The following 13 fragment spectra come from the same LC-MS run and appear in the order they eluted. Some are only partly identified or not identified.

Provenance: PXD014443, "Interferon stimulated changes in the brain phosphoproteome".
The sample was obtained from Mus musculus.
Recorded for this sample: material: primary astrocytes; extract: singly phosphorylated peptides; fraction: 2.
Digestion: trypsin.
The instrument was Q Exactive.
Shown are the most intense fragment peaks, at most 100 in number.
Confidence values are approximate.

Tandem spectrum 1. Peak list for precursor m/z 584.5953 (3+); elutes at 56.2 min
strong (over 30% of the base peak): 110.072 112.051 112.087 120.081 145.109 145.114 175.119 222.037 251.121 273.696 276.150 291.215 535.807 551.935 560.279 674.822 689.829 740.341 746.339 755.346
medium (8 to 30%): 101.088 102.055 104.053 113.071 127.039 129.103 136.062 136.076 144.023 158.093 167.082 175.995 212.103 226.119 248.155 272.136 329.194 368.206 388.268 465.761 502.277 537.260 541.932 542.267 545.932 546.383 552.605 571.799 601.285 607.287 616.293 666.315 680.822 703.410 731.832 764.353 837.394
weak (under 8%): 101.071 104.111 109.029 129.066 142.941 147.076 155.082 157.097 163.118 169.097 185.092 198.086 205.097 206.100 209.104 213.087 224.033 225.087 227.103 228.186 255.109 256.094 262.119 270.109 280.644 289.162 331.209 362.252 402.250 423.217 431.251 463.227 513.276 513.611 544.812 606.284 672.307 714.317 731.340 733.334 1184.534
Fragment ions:
  175.119 y1 +R
  289.162 y2 +N
  463.227 y4 +SS
  560.279 y5 +P
  280.644 y5²⁺
  276.150 b1 +(itraq4)-M
  423.217 b2 +F
  537.260 b4 +GG
  158.093 y1-NH3
  272.136 y2-NH3
  542.267 y5-H2O
  616.293 y13-H3PO4²⁺
  689.829 y14-H3PO4²⁺
  606.284 b5-H3PO4
  764.353 b7-H3PO4
  740.341 b14-H3PO4²⁺
  248.155 a1
  551.935 precursor-H3PO4³⁺
  262.119 int FGG
  104.053 immonium M
  112.087 immonium R-NH3
  120.081 immonium F
  145.109 tag ion
Likeliest peptide: (itraq4)-MFGGS(ph)GTSSRPSSNR (tentative); else (itraq4)-MFGGSGTSS(ph)RPSSNR (speculative); else (itraq4)-MFGGSGT(ph)SSRPSSNR (speculative); else (itraq4)-MFGGSGTS(ph)SRPSSNR (speculative)
Source protein: Vimentin (Vim, P20152)
Protein positions: 14-28

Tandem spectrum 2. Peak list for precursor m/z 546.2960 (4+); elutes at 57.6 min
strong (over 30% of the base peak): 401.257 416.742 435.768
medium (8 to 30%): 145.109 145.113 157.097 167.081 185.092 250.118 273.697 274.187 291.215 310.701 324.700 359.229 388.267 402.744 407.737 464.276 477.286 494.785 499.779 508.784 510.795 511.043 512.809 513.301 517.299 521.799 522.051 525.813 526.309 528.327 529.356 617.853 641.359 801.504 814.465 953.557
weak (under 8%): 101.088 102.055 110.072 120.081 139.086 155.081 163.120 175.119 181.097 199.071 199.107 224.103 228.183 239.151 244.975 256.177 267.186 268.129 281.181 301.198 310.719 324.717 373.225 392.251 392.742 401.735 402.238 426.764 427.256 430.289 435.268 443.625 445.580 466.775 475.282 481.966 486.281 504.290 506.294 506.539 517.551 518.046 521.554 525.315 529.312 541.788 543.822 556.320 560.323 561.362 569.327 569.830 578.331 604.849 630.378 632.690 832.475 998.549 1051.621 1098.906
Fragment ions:
  291.215 y1 +K(itraq4)
  801.504 y6
  401.257 y6²⁺
  561.362 b3 +(itraq4)-SGK(itraq4)
  281.181 b3²⁺
  324.700 b4²⁺ +S
  373.225 b5²⁺ +P
  832.475 b6 +S
  416.742 b6²⁺
  508.784 b8²⁺ +PS
  274.187 y1-NH3
  430.289 y2-NH3
  392.251 y6-H2O²⁺
  392.742 y6-NH3²⁺
  435.768 y7-H3PO4²⁺
  578.331 y10-H3PO4²⁺
  630.378 b4-H2O
  814.465 b6-H2O
  407.737 b6-H2O²⁺
  998.549 b8-H2O
  499.779 b8-H2O²⁺
  521.799 precursor-H3PO4⁴⁺
  541.788 precursor-H2O⁴⁺
  155.081 int PG
  157.097 int SP-CO
  167.081 int SP-H2O
  181.097 int PT-H2O
  185.092 int SP
  199.107 int PT
  145.109 tag ion
  522.051 precursor-H3PO4⁴⁺ 13C
Likeliest peptide: (itraq4)-SGK(itraq4)SPSPSPTS(ph)PGSLRK(itraq4) (tentative); else (itraq4)-SGK(itraq4)SPSPS(ph)PTSPGSLRK(itraq4) (tentative)
Source protein: Serine/threonine-protein kinase DCLK1 (Dclk1, Q9JLM8)
Protein positions: 327-343

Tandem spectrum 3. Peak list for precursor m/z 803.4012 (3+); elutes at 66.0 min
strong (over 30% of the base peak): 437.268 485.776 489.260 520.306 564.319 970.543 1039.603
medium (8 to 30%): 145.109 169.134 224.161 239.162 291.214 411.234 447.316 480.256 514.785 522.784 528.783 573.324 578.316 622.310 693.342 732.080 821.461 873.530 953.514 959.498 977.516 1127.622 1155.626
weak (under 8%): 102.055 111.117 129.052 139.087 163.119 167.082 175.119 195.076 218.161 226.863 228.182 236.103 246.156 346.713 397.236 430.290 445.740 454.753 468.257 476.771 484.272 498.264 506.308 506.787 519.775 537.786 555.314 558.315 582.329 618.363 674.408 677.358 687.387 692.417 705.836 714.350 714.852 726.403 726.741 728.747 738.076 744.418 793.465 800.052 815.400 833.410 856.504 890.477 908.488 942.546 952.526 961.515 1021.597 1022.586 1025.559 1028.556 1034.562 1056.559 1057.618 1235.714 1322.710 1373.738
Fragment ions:
  291.214 y1 +K(itraq4)
  447.316 y2 +R
  224.161 y2²⁺
  873.530 y6
  437.268 y6²⁺
  246.156 b1 +(itraq4)-T
  692.417 b4 +SSK(itraq4)
  346.713 b4²⁺
  821.461 b5 +E
  411.234 b5²⁺
  908.488 b6 +S
  454.753 b6²⁺
  430.290 y2-NH3
  856.504 y6-NH3
  942.546 y7-H3PO4
  1039.603 y8-H3PO4
  520.306 y8-H3PO4²⁺
  1235.714 y10-H3PO4
  618.363 y10-H3PO4²⁺
  674.408 b4-H2O
  890.477 b6-H2O
  445.740 b6-H2O²⁺
  977.516 b7-H3PO4
  489.260 b7-H3PO4²⁺
  537.786 b8-H3PO4²⁺
  218.161 a1
  793.465 a5
  102.055 immonium E
  145.109 tag ion
Likeliest peptide: (itraq4)-TSSK(itraq4)ESS(ph)PVPS(ph)PTLDRK(itraq4) (firm)
Elemental formula: C88[13C]9H168N25[15N]3O38P2
Precursor mass error: +2.3 ppm
Source protein: Spectrin beta chain, non-erythrocytic 1 (Sptbn1, Q62261)
Protein positions: 2158-2174

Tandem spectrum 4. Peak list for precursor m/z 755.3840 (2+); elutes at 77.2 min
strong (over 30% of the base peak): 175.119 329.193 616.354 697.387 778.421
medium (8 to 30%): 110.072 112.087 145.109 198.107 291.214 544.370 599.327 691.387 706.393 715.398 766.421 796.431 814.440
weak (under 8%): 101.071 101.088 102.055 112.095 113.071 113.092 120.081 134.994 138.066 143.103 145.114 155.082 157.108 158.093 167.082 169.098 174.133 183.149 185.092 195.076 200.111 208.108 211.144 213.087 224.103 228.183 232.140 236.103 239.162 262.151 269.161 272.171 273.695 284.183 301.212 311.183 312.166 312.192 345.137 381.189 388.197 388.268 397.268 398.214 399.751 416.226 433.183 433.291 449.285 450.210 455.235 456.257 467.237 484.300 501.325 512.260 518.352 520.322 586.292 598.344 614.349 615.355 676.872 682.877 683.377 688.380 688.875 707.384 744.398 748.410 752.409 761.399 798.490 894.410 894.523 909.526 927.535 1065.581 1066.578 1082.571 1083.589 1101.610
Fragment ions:
  175.119 y1 +R
  232.140 y2 +G
  329.193 y3 +P
  894.410 y8
  301.212 b1 +(itraq4)-R
  501.325 b3 +IS
  616.354 b4 +D
  927.535 b7 +PLT
  157.108 y1-H2O
  158.093 y1-NH3
  311.183 y3-H2O
  312.166 y3-NH3
  398.214 y4-H3PO4
  586.292 y6-H3PO4
  796.431 y8-H3PO4
  397.268 b2-NH3
  484.300 b3-NH3
  598.344 b4-H2O
  599.327 b4-NH3
  909.526 b7-H2O
  1083.589 b9-H3PO4
  706.393 precursor-H3PO4²⁺
  155.082 int PG
  183.149 int PL-CO
  185.092 int DP-CO
  211.144 int PL
  213.087 int DP
  312.192 int PLT
  112.087 immonium R-NH3
  145.109 tag ion
Likeliest peptide: (itraq4)-RISDPLTSS(ph)PGR (fair); else (itraq4)-RISDPLTS(ph)SPGR (speculative)
Source protein: DNA replication licensing factor MCM2 (Mcm2, P97310)
Protein positions: 19-30

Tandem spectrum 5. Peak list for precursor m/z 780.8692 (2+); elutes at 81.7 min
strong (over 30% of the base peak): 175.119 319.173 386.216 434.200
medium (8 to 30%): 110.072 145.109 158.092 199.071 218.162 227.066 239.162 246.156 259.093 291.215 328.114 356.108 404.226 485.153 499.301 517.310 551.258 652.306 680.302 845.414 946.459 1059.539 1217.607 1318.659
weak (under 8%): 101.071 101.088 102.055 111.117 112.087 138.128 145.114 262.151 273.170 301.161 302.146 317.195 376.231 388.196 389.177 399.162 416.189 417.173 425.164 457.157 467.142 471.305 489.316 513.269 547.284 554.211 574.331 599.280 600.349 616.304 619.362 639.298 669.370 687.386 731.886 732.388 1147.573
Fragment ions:
  175.119 y1 +R
  262.151 y2 +S
  319.173 y3 +G
  434.200 y4 +D
  547.284 y5 +I
  246.156 b1 +(itraq4)-T
  317.195 b2 +A
  404.226 b3 +S
  517.310 b4 +L
  158.092 y1-NH3
  301.161 y3-H2O
  302.146 y3-NH3
  416.189 y4-H2O
  417.173 y4-NH3
  616.304 y6-H3PO4
  845.414 y9-H3PO4
  946.459 y10-H3PO4
  1059.539 y11-H3PO4
  1217.607 y13-H3PO4
  386.216 b3-H2O
  499.301 b4-H2O
  600.349 b5-H2O
  687.386 b6-H2O
  218.162 a1
  376.231 a3
  489.316 a4
  731.886 precursor-H3PO4²⁺
  112.087 immonium R-NH3
  145.109 tag ion
Likeliest peptide: (itraq4)-TASLTSAAS(ph)IDGSR (tentative); else (itraq4)-TASLTS(ph)AASIDGSR (speculative)
Source protein: Protein NDRG2 (Ndrg2, Q9QYG0)
Protein positions: 330-343

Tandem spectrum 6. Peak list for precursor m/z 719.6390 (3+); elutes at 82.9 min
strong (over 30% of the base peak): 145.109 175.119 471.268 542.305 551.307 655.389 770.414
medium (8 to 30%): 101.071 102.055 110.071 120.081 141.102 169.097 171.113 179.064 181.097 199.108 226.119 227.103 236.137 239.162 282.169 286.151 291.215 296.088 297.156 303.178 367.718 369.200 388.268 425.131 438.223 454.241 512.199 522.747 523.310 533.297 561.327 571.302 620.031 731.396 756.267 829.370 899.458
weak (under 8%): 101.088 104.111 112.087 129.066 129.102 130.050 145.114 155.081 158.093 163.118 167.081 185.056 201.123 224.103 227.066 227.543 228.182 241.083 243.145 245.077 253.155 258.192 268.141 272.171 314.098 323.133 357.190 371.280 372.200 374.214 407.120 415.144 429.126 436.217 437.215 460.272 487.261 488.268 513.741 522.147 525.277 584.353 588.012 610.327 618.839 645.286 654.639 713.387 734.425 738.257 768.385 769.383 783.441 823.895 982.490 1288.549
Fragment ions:
  175.119 y1 +R
  303.178 y2 +Q
  374.214 y3 +A
  471.268 y4 +P
  236.137 y4²⁺
  542.305 y5 +A
  655.389 y6 +I
  770.414 y7 +D
  899.458 y8 +E
  282.169 b1 +(itraq4)-H
  369.200 b2 +S
  158.093 y1-NH3
  286.151 y2-NH3
  357.190 y3-NH3
  454.241 y4-NH3
  525.277 y5-NH3
  438.223 b3-H3PO4
  551.307 b4-H3PO4
  829.370 b6-H2O
  141.102 int AP-CO
  169.097 int AP
  171.113 int PT-CO
  181.097 int PT-H2O
  199.108 int PT
  227.066 int DE-H2O
  245.077 int DE
  297.156 int PAQ
  101.071 immonium Q
  102.055 immonium E
  110.071 immonium H
  112.087 immonium R-NH3
  145.109 tag ion
Likeliest peptide: (itraq4)-HSS(ph)LPTES(ph)DEDIAPAQR (tentative); else (itraq4)-HSS(ph)LPT(ph)ESDEDIAPAQR (speculative); else (itraq4)-HSSLPT(ph)ES(ph)DEDIAPAQR (speculative)
Source protein: AP-3 complex subunit delta-1 (Ap3d1, O54774)
Protein positions: 753-769

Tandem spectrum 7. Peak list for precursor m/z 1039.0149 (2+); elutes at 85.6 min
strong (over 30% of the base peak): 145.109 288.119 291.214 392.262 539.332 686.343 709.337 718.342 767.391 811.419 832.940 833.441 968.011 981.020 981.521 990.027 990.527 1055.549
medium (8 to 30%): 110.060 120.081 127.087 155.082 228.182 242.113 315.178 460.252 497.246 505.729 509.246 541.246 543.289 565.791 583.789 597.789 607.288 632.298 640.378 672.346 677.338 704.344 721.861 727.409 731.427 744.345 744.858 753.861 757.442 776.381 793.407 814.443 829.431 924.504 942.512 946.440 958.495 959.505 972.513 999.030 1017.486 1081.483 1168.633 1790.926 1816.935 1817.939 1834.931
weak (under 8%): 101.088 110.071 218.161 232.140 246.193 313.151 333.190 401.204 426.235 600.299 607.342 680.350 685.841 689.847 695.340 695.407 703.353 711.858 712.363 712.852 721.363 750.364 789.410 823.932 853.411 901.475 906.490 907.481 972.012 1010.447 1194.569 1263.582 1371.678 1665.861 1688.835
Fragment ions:
  291.214 y1 +K(itraq4)
  392.262 y2 +T
  539.332 y3 +F
  640.378 y4 +T
  727.409 y5 +S
  814.443 y6 +S
  901.475 y7 +S
  958.495 y8 +G
  1055.549 y9 +P
  1168.633 y10 +L
  832.940 y15²⁺
  1263.582 b11
  632.298 b11²⁺
  823.932 y15-H2O²⁺
  315.178 b2-H3PO4
  811.419 b7-H3PO4
  924.504 b8-H3PO4
  1688.835 b16-H3PO4
  218.161 a1
  990.027 precursor-H3PO4²⁺
  242.113 int PGS
  497.246 int PGRAD
  120.081 immonium F
  145.109 tag ion
  833.441 y15²⁺ 13C
  990.527 precursor-H3PO4²⁺ 13C
Likeliest peptide: (itraq4)-TS(ph)PGRADLPGSSSTFTK(itraq4) (good)
Elemental formula: C80[13C]6H142N23[15N]2O32P
Precursor mass error: +1.0 ppm
Source protein: Sorbin and SH3 domain-containing protein 2 (Sorbs2, Q3UTJ2)
Protein positions: 357-373

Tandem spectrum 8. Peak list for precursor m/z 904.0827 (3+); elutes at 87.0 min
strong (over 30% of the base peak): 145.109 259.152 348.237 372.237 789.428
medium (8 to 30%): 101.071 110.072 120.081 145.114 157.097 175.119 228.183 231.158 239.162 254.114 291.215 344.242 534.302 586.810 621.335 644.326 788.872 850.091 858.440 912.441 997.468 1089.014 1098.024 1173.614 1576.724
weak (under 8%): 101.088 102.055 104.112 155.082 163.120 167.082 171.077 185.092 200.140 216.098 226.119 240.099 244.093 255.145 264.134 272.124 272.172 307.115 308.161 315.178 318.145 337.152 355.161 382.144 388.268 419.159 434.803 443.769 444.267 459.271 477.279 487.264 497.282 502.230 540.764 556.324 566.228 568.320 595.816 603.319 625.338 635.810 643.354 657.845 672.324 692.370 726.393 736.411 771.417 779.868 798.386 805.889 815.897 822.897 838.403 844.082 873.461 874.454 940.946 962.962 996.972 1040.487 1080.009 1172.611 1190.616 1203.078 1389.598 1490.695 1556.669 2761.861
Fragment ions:
  291.215 y1 +K(itraq4)
  348.237 y2 +G
  477.279 y3 +E
  534.302 y4 +G
  621.335 y5 +S
  692.370 y6 +A
  789.428 y7 +P
  259.152 b1 +(itraq4)-N
  372.237 b2 +L
  556.324 b4 +PS
  643.354 b5 +S
  459.271 y3-H2O
  603.319 y5-H2O
  771.417 y7-H2O
  858.440 y8-H3PO4
  1172.611 y11-H3PO4
  586.810 y11-H3PO4²⁺
  644.326 y12-H3PO4²⁺
  1576.724 y15-H3PO4
  788.872 y15-H3PO4²⁺
  838.403 y16-H3PO4²⁺
  625.338 b5-H2O
  726.393 b6-CH4SO
  873.461 b7-CH4SO
  231.158 a1
  344.242 a2
  157.097 int PS-CO
  167.082 int PS-H2O
  185.092 int PS
  216.098 int ASG
  244.093 int GEG
  254.114 int PSS-H2O
  272.124 int PSS
  315.178 int ASR
  382.144 int SM(ox)F
  419.159 int PSSM(ox)
  566.228 int PSSM(ox)F
  102.055 immonium E
  120.081 immonium F
  145.109 tag ion
Likeliest peptide: (itraq4)-NLPSSM(ox)FVSSDDASRS(ph)PASGEGK(itraq4) (good)
Elemental formula: C103[13C]6H177N30[15N]2O44PS
Precursor mass error: +2.4 ppm
Source protein: Lariat debranching enzyme (Dbr1, Q923B1)
Protein positions: 476-498

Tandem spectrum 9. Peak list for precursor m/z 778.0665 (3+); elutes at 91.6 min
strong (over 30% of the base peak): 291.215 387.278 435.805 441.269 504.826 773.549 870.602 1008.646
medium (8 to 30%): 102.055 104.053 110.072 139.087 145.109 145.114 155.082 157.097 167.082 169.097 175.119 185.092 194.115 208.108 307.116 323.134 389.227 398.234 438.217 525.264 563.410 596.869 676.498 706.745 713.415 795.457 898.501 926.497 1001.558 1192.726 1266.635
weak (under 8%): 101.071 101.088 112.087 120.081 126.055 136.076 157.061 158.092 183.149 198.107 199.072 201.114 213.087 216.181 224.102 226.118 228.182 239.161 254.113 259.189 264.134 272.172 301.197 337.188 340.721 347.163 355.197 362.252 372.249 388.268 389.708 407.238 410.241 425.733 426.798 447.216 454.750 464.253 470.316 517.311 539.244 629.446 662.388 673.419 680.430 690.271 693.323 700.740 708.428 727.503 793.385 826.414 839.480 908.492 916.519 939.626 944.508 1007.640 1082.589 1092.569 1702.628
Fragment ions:
  291.215 y1 +K(itraq4)
  563.410 y2 +K(itraq4)
  676.498 y3 +I
  773.549 y4 +P
  387.278 y4²⁺
  870.602 y5 +P
  435.805 y5²⁺
  372.249 b2 +(itraq4)-RA
  539.244 b3 +S(ph)
  693.323 b5 +PG
  347.163 b5²⁺
  447.216 b7²⁺ +LS
  939.626 y6-H3PO4
  470.316 y6-H3PO4²⁺
  441.269 b3-H3PO4
  708.428 b6-H3PO4
  795.457 b7-H3PO4
  398.234 b7-H3PO4²⁺
  438.217 b7-H2O²⁺
  926.497 b8-H3PO4
  155.082 int PG
  157.097 int PS-CO
  167.082 int PS-H2O
  185.092 int PS
  355.197 int PGLS
  104.053 immonium M
  112.087 immonium R-NH3
  145.109 tag ion
Likeliest peptide: (itraq4)-RAS(ph)PGLSMPSSS(ph)PPIK(itraq4)K(itraq4) (firm)
Elemental formula: C87[13C]9H168N25[15N]3O32P2S
Precursor mass error: -0.5 ppm
Source protein: Krueppel-like factor 3 (Klf3, Q60980)
Protein positions: 89-105

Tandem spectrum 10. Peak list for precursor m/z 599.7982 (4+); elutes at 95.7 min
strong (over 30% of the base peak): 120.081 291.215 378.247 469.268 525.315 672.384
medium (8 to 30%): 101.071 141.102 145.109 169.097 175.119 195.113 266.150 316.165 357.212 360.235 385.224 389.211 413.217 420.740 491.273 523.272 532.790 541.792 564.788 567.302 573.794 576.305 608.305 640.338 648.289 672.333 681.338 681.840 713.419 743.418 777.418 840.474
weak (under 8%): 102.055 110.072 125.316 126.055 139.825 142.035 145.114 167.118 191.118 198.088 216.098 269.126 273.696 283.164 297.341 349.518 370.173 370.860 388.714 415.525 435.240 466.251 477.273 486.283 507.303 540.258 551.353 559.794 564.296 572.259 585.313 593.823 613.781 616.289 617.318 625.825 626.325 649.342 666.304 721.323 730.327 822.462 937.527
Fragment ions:
  291.215 y1 +K(itraq4)
  378.247 y2 +S
  525.315 y3 +F
  672.384 y4 +F
  743.418 y5 +A
  840.474 y6 +P
  420.740 y6²⁺
  937.527 y7 +P
  469.268 y7²⁺
  572.259 b8²⁺
  666.304 b10²⁺ +TS
  730.327 b11²⁺ +Q
  360.235 y2-H2O
  507.303 y3-H2O
  822.462 y6-H2O
  777.418 b5-H3PO4
  389.211 b5-H3PO4²⁺
  466.251 b7-H3PO4²⁺
  523.272 b8-H3PO4²⁺
  573.794 b9-H3PO4²⁺
  613.781 b9-H2O²⁺
  681.338 b11-H3PO4²⁺
  721.323 b11-H2O²⁺
  141.102 int PA-CO
  167.118 int PP-CO
  169.097 int PA
  195.113 int PP
  198.088 int NT-H2O
  216.098 int NT
  266.150 int PPA
  269.126 int PGN
  316.165 int PAF
  370.173 int PGNT
  413.217 int PPAF
  101.071 immonium Q
  120.081 immonium F
  145.109 tag ion
  681.840 b11-H3PO4²⁺ 13C
Likeliest peptide: (itraq4)-M(ox)GSK(itraq4)S(ph)PGNTSQPPAFFSK(itraq4) (good); else (itraq4)-M(ox)GS(ph)K(itraq4)SPGNTSQPPAFFSK(itraq4) (speculative)
Elemental formula: C94[13C]9H163N25[15N]3O33PS
Precursor mass error: +1.2 ppm
Source protein: Nuclear receptor corepressor 2 (Ncor2, Q9WU42)
Protein positions: 2211-2228

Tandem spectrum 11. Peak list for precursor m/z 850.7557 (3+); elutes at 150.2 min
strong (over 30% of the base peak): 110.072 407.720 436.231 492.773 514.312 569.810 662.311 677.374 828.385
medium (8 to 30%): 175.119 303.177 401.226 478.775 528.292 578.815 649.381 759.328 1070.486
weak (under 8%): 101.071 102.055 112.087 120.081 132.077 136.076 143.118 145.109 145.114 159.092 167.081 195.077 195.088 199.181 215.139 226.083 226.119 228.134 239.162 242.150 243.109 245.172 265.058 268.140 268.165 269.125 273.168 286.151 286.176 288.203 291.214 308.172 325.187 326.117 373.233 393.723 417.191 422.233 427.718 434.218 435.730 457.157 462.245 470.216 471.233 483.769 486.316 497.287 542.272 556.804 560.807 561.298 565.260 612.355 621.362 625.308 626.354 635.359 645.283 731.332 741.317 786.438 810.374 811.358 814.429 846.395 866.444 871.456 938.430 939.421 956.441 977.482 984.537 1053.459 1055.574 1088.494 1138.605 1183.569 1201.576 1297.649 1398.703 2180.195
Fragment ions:
  175.119 y1 +R
  303.177 y2 +Q
  434.218 y3 +M
  565.260 y4 +M
  662.311 y5 +P
  273.168 b1 +(itraq4)-Q
  401.226 b3 +GA
  514.312 b4 +I
  677.374 b5 +Y
  814.429 b6 +H
  407.720 b6²⁺
  871.456 b7 +G
  436.231 b7²⁺
  984.537 b8 +L
  492.773 b8²⁺
  1055.574 b9 +A
  528.292 b9²⁺
  578.815 b10²⁺ +T
  635.359 b11²⁺ +L
  286.151 y2-NH3
  417.191 y3-NH3
  645.283 y5-NH3
  731.332 y6-H3PO4
  828.385 y7-H3PO4
  956.441 y8-H3PO4
  1070.486 y9-H3PO4
  1183.569 y10-H3PO4
  497.287 b4-NH3
  427.718 b7-NH3²⁺
  483.769 b8-H2O²⁺
  1138.605 b10-H2O
  569.810 b10-H2O²⁺
  626.354 b11-H2O²⁺
  245.172 a1
  373.233 a3
  486.316 a4
  649.381 a5
  786.438 a6
  195.088 int HG
  215.139 int TL
  226.119 int QP
  228.134 int LN
  242.150 int GAI
  243.109 int NQ
  265.058 int PS(ph)
  268.165 int LAT-H2O
  286.176 int LAT
  308.172 int HGL
  471.233 int IYHG
  101.071 immonium Q
  110.072 immonium H
  112.087 immonium R-NH3
  136.076 immonium Y
  145.109 tag ion
Likeliest peptide: (itraq4)-QGAIYHGLATLLNQPS(ph)PMMQR (firm)
Elemental formula: C105[13C]3H177N31[15N]O33PS2
Precursor mass error: +1.8 ppm
Source protein: Afadin (Afdn, Q9QZQ1)
Protein positions: 1092-1112

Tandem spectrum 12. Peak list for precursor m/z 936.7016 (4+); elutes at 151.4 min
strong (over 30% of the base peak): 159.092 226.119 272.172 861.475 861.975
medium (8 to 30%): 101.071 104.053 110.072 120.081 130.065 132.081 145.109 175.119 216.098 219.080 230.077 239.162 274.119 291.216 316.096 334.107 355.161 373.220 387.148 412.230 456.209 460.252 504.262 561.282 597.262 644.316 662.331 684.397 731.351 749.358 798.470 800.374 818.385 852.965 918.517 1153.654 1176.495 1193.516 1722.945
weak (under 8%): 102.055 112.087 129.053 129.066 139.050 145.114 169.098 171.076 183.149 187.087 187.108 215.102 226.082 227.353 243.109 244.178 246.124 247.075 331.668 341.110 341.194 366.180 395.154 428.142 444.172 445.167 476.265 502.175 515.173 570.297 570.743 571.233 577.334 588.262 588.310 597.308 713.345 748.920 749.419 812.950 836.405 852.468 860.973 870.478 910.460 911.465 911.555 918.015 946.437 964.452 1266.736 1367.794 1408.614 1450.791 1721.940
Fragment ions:
  175.119 y1 +R
  272.172 y2 +P
  910.460 y14²⁺
  244.178 b1 +(itraq4)-V
  373.220 b2 +E
  504.262 b3 +M
  561.282 b4 +G
  662.331 b5 +T
  749.358 b6 +S
  964.452 b8 +SQ
  1193.516 b10 +ND
  341.194 y3-H3PO4
  412.230 y4-H3PO4
  798.470 y6-H3PO4
  911.555 y7-H3PO4
  1153.654 y9-H3PO4
  577.334 y9-H3PO4²⁺
  1266.736 y10-H3PO4
  1367.794 y11-H3PO4
  684.397 y11-H3PO4²⁺
  748.920 y12-H3PO4²⁺
  812.950 y13-H3PO4²⁺
  1721.940 y14-H3PO4
  861.475 y14-H3PO4²⁺
  918.015 y15-H3PO4²⁺
  644.316 b5-H2O
  731.351 b6-H2O
  818.385 b7-H2O
  946.437 b8-H2O
  1176.495 b10-NH3
  476.265 a3
  187.108 int DV-CO
  215.102 int DV
  216.098 int SQ
  219.080 int MS
  226.119 int PQ
  230.077 int ND
  243.109 int QN
  246.124 int SW-CO
  247.075 int DM
  274.119 int SW
  316.096 int DMS-H2O
  334.107 int DMS
  355.161 int PQE
  444.172 int NDVD
  445.167 int SQND
  456.209 int PQET
  101.071 immonium Q
  102.055 immonium E
  104.053 immonium M
  112.087 immonium R-NH3
  159.092 immonium W
  145.109 tag ion
  749.419 y12-H3PO4²⁺ 13C
  861.975 y14-H3PO4²⁺ 13C
  1722.945 y14-H3PO4 13C
Likeliest peptide: (itraq4)-VEMGTSSQNDVDMSWIPQETLNQINK(itraq4)AS(ph)PR (firm)
Elemental formula: C149[13C]6H252N43[15N]2O56PS2
Precursor mass error: +5.3 ppm
Source protein: Translocon-associated protein subunit alpha (Ssr1, Q9CY50)
Protein positions: 241-270

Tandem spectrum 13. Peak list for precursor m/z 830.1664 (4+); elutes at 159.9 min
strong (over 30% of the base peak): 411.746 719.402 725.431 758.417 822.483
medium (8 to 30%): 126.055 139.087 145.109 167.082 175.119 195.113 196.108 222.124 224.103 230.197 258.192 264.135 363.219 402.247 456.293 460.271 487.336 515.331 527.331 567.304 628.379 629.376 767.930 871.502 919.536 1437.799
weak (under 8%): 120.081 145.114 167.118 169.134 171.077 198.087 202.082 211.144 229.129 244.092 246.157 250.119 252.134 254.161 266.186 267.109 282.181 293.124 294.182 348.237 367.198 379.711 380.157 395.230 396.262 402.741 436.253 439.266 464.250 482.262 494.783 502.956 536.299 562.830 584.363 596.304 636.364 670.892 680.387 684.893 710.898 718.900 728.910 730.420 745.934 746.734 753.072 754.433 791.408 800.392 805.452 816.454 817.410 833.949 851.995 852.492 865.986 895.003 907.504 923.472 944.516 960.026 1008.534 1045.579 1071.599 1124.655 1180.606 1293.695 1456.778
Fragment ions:
  175.119 y1 +R
  246.157 y2 +A
  456.293 y4 +PL
  527.331 y5 +A
  628.379 y6 +T
  725.431 y7 +P
  363.219 y7²⁺
  822.483 y8 +P
  411.746 y8²⁺
  919.536 y9 +P
  460.271 y9²⁺
  258.192 b1 +(itraq4)-L
  402.247 b3 +SG
  515.331 b4 +I
  629.376 b5 +N
  758.417 b6 +E
  871.502 b7 +I
  1124.655 b9 +PR
  562.830 b9²⁺
  684.893 b11²⁺ +PF
  229.129 y2-NH3
  439.266 y4-NH3
  805.452 y8-NH3
  402.741 y8-H2O²⁺
  494.783 y10-H3PO4²⁺
  1437.799 b12-H3PO4
  719.402 b12-H3PO4²⁺
  767.930 b13-H3PO4²⁺
  816.454 b14-H3PO4²⁺
  865.986 b15-H3PO4²⁺
  960.026 b17-H3PO4²⁺
  230.197 a1
  487.336 a4
  730.420 a6
  167.118 int PP-CO
  195.113 int PP
  202.082 int SN
  211.144 int IP
  244.092 int NE
  254.161 int PR
  282.181 int APL
  294.182 int PPV
  367.198 int PPTA
  395.230 int PPVT
  464.250 int PPPTA
  482.262 int PPVTS
  596.304 int PPVTSN
  120.081 immonium F
  145.109 tag ion
Likeliest peptide: (itraq4)-LSGINEIPRPFS(ph)PPVTSNTS(ph)PPPTAPLAR (good)
Elemental formula: C139[13C]3H231N38[15N]O48P2
Precursor mass error: -0.5 ppm
Source protein: F-BAR domain only protein 2 (Fcho2, Q3UQN2)
Protein positions: 476-504